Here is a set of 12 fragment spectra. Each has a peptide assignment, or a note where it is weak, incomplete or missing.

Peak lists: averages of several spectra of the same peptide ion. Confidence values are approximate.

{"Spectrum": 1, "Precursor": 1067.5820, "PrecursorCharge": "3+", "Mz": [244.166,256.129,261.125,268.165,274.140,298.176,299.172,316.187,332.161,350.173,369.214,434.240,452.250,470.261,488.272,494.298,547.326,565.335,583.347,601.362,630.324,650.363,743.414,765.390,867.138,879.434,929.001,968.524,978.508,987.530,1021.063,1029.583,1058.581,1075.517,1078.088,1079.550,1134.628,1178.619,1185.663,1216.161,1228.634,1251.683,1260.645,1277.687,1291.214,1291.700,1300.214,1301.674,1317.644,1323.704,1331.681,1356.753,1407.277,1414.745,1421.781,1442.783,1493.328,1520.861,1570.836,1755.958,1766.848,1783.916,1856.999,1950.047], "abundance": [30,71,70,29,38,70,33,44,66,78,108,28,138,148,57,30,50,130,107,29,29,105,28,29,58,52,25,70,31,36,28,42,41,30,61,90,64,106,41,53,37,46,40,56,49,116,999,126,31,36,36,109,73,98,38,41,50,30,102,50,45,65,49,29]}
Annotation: y_5 650.363, y_6 +D 765.390, y_7 +N 879.434, y_8 +V 978.508, y_9 +T 1079.550, y_10 +V 1178.619, y_11 +V 1277.687, y_12 +H 1414.745, y_14 +GV 1570.836, y_16 +GK 1755.958, y_17 +T 1856.999, y_17^2 929.001, y_19^2 +AL 1021.063, b_3 +TLT 316.187, b_5 +AT 488.272, b_6 +L 601.362, y_24-H2O^2 1291.700, b_3-H2O 298.176, b_4-H2O 369.214, b_5-H2O 470.261, b_6-H2O 583.347, int TAT-H2O 256.129, int TAT 274.140, int PAY 332.161
First choice: TLTATLPAYLN[Deamidated]ALTGKGVHVVTVNDYLAQR
Estimated probability: 0.99
Protein: Protein translocase subunit SecA (secA, P10408)

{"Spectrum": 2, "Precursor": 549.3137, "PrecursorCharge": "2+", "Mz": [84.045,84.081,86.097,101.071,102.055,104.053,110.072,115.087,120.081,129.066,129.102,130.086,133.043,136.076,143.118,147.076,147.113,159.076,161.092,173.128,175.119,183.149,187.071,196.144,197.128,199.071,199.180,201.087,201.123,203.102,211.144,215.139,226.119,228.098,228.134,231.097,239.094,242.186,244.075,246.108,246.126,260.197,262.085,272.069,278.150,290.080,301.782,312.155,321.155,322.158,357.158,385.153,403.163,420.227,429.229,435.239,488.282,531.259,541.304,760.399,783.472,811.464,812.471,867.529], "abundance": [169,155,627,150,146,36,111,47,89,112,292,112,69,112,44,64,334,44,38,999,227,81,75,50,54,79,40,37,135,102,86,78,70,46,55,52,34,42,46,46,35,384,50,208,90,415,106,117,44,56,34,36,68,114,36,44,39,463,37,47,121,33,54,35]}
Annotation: y_1 +K 147.113, y_2 +L 260.197, y_8 867.529, b_2 +TE 231.097, y_1-H2O 129.102, y_1-NH3 130.086, y_2-H2O 242.186, a_2 203.102, immonium E-H2O 84.045, immonium K-NH3 84.081, immonium L/I 86.097, immonium Q 101.071, immonium E 102.055
First choice: TEPQLTAPLK
Estimated probability: 0.90
Protein: D-alanyl-D-alanine carboxypeptidase DacC (dacC, P08506)

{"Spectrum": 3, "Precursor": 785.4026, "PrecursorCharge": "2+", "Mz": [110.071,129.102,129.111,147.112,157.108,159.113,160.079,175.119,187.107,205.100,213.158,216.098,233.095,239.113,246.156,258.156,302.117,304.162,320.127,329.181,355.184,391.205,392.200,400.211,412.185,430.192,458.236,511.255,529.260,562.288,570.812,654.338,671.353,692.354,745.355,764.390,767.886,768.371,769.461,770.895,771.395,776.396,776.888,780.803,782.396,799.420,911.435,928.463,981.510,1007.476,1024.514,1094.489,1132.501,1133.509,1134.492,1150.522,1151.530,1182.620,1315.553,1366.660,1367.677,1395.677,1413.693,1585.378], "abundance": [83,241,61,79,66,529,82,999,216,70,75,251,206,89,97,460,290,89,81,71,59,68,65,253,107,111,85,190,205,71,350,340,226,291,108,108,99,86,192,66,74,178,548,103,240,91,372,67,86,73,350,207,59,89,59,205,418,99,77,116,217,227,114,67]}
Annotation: y_1 +R 175.119, y_2 +E 304.162, y_5 +PRN 671.353, y_6 +Q 799.420, y_7 +E 928.463, y_9^2 +VI 570.812, y_12^2 +GGE 692.354, b_2 +SV 187.107, b_5 +GGE 430.192, b_6 +V 529.260, b_8 +IE 771.395, b_13 1395.677, y_1-H2O 157.108, y_5-NH3 654.338, y_6-NH3 782.396, y_7-NH3 911.435, y_8-NH3 1024.514, y_9-NH3^2 562.288, y_12-NH3 1366.660, b_5-H2O 412.185, b_6-H2O 511.255, a_2 159.113, a_13 1367.677, p-H2O^2 776.396, p-NH3^2 776.888, int VI 213.158, immonium R 129.111
First choice: SVGGEVIEQPRNER
Estimated probability: 0.99
Protein: Protease HtpX (htpX, P23894)

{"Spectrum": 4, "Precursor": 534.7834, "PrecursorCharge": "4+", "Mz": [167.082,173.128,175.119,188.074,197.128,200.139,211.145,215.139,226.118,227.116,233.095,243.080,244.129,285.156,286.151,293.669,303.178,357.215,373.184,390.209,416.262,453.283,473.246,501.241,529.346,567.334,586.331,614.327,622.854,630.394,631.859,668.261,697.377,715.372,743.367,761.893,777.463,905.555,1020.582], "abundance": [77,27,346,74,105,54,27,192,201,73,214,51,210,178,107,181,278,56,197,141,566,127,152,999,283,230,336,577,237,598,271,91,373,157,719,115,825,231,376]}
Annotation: y_1 +R 175.119, y_2 +Q 303.178, y_3 +I 416.262, y_4 +I 529.346, y_5 +T 630.394, y_6 +F 777.463, y_7 +K 905.555, y_7^2 453.283, y_8 +D 1020.582, y_9^2 +I 567.334, y_10^2 +E 631.859, y_11^2 +M 697.377, y_12^2 +E 761.893, b_3 +SRE 373.184, b_4 +Q 501.241, b_5 +L 614.327, b_6 +E 743.367, y_2-NH3 286.151, y_10-H2O^2 622.854, b_2-NH3 227.116, a_4 473.246, a_5 586.331, a_6 715.372, int TI-H2O 197.128, int TI 215.139, int DK 244.129, int IDK 357.215
First choice: SREQLEMEIDKFTIIQR
Estimated probability: 0.99
Protein: Amino-acid acetyltransferase (argA, P0A6C5)

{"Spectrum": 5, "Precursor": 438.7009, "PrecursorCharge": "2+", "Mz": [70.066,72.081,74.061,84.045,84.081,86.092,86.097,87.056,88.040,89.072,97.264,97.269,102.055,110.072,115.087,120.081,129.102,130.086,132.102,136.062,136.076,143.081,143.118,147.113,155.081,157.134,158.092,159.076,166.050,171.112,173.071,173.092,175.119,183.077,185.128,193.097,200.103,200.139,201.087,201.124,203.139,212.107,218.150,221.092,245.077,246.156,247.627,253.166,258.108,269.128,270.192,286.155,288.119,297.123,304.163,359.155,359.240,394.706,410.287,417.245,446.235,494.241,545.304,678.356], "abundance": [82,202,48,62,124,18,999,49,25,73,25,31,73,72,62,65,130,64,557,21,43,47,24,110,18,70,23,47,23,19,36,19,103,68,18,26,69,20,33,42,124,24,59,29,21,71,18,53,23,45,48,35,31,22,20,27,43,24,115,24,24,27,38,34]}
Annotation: y_1 +L 132.102, y_2 +A 203.139, b_2 +TG 159.076, b_3 +E 288.119, b_4 +A 359.155, y_2-H2O 185.128, a_1 74.061, int GEA 258.108, immonium E-H2O 84.045, immonium L/I 86.097, immonium D 88.040, immonium E 102.055
First choice: TGEADEAAL
Estimated probability: 0.99
Protein: Nitrogen regulatory protein GlnK (glnK, P0AC55)

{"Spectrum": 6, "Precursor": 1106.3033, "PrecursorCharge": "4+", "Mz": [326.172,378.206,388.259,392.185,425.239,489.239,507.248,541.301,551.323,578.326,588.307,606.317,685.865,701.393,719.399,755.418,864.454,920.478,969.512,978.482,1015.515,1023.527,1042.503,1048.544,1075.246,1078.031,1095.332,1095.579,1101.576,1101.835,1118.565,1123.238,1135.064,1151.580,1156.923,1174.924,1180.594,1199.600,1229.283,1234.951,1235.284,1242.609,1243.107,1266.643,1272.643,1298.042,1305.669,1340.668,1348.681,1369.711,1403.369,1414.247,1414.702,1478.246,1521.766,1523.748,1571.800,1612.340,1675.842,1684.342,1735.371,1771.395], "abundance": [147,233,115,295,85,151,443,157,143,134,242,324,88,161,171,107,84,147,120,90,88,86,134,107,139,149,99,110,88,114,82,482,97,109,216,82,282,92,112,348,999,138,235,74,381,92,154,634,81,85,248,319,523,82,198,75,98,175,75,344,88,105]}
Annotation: y_3 +LQK 388.259, y_4 +Y 551.323, y_6 +GF 755.418, y_11 1369.711, y_16^2 978.482, y_19^2 +LAE 1135.064, y_20^2 +E 1199.600, y_21^2 +S 1243.107, y_24^2 +FPV 1414.702, y_27^2 +VSK 1571.800, y_30^2 +TPE 1735.371, y_32^3 +YA 1235.284, y_36^3 1403.369, b_3 +TLY 378.206, b_4 +E 507.248, b_5 +V 606.317, b_6 +L 719.399, b_17^2 969.512, y_29-H2O^2 1675.842, b_4-H2O 489.239, b_5-H2O 588.307, b_6-H2O 701.393, b_7-H2O 864.454, a_5 578.326, int PEV 326.172, int YEV 392.185, int PEVSK 541.301
First choice: TLYEVLYATPEVSKFPVSELAEDQLN[Deamidated]DESRELGFYLQK
Estimated probability: 0.90
Protein: Periplasmic nitrate reductase (napA, P33937)

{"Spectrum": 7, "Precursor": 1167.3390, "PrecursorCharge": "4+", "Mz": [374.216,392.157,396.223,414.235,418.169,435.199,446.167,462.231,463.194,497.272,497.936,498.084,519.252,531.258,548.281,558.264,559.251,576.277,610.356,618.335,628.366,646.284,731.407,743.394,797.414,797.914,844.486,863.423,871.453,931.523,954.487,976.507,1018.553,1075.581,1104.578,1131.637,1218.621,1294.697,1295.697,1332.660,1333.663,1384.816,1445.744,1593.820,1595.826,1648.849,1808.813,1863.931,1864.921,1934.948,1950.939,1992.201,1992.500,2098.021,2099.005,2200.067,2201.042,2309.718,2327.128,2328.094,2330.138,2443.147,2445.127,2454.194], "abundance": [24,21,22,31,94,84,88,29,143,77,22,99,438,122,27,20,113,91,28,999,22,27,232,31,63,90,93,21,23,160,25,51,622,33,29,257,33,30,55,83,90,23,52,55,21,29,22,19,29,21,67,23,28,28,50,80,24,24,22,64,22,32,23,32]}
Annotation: y_3 +QAR 374.216, y_5 +PF 618.335, y_6 +I 731.407, y_10 1104.578, y_11 +N 1218.621, y_12 +N 1332.660, y_13 +L 1445.744, y_17 1863.931, y_18 +S 1950.939, y_19 +F 2098.021, y_22 +GAT 2327.128, y_12 M+1 1333.663, y_17 M+1 1864.921, y_19 M+1 2099.005
First choice: SSAAGSATNVGVQILDRTGAALALDGATFSSETTLNNGTNTIPFQAR
Estimated probability: 0.60

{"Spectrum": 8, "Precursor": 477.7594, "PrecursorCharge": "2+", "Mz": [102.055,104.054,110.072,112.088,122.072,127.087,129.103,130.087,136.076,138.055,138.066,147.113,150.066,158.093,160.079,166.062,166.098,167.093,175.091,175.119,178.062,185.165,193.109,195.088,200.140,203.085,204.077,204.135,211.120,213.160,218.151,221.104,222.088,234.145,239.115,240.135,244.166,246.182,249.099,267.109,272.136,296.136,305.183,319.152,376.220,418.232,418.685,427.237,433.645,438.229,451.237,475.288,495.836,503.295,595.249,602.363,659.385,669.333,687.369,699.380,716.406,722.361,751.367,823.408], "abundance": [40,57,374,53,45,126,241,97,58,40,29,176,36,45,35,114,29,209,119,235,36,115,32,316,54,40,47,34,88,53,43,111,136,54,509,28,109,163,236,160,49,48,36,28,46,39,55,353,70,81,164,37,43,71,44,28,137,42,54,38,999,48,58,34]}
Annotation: y_1 +R 175.119, y_4 +TLN 503.295, y_5 +V 602.363, y_6 +G 659.385, y_7 +G 716.406, y_8^2 +H 427.237, b_2 +TH 239.115, b_3 +G 296.136, y_1-NH3 158.093, y_2-NH3 272.136, y_7-NH3 699.380, y_8-H2O^2 418.232, b_2-H2O 221.104, a_2 211.120, int HG-CO 167.093, int HG 195.088, immonium H 110.072, immonium R-NH3 112.088
First choice: THGGVTLNR
Estimated probability: 0.99

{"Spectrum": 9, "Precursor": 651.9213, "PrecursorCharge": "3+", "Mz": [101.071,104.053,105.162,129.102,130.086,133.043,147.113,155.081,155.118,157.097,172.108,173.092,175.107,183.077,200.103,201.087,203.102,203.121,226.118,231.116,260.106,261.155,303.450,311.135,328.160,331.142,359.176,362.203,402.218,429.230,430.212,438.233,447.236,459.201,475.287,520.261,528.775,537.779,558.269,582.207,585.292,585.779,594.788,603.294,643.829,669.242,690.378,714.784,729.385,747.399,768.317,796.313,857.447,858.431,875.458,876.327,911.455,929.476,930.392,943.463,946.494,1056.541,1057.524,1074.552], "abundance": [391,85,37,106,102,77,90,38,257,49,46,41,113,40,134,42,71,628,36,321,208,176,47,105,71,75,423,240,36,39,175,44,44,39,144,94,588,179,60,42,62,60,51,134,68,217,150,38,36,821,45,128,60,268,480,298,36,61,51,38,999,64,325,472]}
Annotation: y_4 582.207, y_5 +S 669.242, y_6 +V 768.317, y_11^2 714.784, y_12^2 +Y 796.313, y_13^2 +C[Carbamidomethyl] 876.327, b_2 +TT 203.102, a_2 175.107, immonium C(cam) 133.043
First choice: TTC[Carbamidomethyl]YRPSC[Carbamidomethyl]C[Carbamidomethyl]VSSC[Carbamidomethyl]C[Carbamidomethyl]R
Estimated probability: 0.90

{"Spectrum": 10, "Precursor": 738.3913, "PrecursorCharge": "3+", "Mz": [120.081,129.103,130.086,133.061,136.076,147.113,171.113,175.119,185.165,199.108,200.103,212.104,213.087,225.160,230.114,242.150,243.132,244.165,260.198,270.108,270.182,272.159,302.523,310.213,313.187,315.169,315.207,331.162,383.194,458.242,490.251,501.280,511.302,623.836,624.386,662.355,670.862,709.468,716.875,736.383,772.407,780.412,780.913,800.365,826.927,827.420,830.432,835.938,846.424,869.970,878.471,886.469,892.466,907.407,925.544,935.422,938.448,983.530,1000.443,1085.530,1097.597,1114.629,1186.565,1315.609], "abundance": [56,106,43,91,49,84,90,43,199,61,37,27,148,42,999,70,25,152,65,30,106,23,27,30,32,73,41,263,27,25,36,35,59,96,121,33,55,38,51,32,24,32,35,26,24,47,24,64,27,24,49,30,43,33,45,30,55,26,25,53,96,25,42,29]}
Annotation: y_1 +N 133.061, y_2 +P 230.114, y_3 +T 331.162, b_5 511.302, b_6 +L 624.386, b_9 +IST 925.544, b_11 +GD 1097.597, b_13^2 +KD 670.862, b_14^2 +M 736.383, b_16^2 +AQ 835.938, b_17^2 +L 892.466, y_2-H2O 212.104, y_2-NH3 213.087, b_13-NH3^2 662.355, b_16-H2O^2 826.927, b_16-NH3^2 827.420, b_19-H2O^2 983.530, int TP-CO 171.113, int TP 199.108, int AQ 200.103, int QL 242.150, int PVL 310.213, int AQL 313.187
First choice: TGRPVLISTGDKDMAQLVTPN
Estimated probability: 0.99

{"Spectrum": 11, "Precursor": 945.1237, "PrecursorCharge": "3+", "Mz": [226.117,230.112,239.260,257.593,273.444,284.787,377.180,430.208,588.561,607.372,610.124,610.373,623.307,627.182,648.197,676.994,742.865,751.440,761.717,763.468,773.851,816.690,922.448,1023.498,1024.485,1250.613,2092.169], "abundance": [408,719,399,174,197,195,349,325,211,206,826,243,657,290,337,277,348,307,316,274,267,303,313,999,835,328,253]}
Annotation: y_5 623.307, y_8 +DAI 922.448, y_9 +T 1023.498, y_11 +NI 1250.613, b_2 +TQ 230.112, b_3 +F 377.180, int PQGF 430.208, y_9 M+1 1024.485
First choice: TQFLEVYPQGFSGENITDAIAEFEK
Estimated probability: 0.90
Protein: Cytochrome c peroxidase Ccp (ccp, P37197)

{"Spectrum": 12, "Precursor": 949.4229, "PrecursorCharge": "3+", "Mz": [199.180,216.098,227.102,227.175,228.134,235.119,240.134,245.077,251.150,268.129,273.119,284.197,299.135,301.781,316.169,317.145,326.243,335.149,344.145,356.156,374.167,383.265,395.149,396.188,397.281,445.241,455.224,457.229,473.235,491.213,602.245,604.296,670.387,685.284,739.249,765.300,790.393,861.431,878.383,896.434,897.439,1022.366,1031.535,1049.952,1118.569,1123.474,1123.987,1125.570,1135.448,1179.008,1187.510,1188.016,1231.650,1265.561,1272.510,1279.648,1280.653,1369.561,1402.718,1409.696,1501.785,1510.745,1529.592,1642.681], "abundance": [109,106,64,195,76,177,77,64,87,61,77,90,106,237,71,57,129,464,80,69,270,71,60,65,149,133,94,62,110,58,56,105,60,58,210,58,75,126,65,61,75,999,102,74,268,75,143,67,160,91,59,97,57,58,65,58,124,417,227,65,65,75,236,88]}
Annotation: y_2 +C[Carbamidomethyl]R 335.149, y_5 +EC[Carbamidomethyl]D 739.249, y_8 +PAD 1022.366, y_9 +L 1135.448, y_10 +H 1272.510, y_11 +P 1369.561, y_11^2 685.284, y_12 +C[Carbamidomethyl] 1529.592, y_12^2 765.300, y_13 +I 1642.681, y_14^2 +L 878.383, y_17^2 +DEV 1049.952, y_19^2 +QF 1187.510, y_21^2 +GV 1265.561, b_3 +TSQ 317.145, b_4 +G 374.167, b_5 +V 473.235, y_19-NH3^2 1179.008, b_3-H2O 299.135, b_4-H2O 356.156, b_5-H2O 455.224, a_5 445.241, int LI-CO 199.180, int SQ 216.098, int LI 227.175, int VQ 228.134, int PH 235.119, int DE 245.077, int HL 251.150, int SQG 273.119, int VLI 326.243, int DEV 344.145, int C[Carbamidomethyl]PH 395.149, int DEVL 457.229, int FDEV 491.213, y_19^2 M+1 1188.016
First choice: TSQGVQFDEVLIC[Carbamidomethyl]PHLPADEC[Carbamidomethyl]DC[Carbamidomethyl]R
Estimated probability: 0.99
Protein: Histidine biosynthesis bifunctional protein HisB (hisB, P06987)

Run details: The sample analysed here came from Escherichia coli. Ion dissociation was performed by HCD.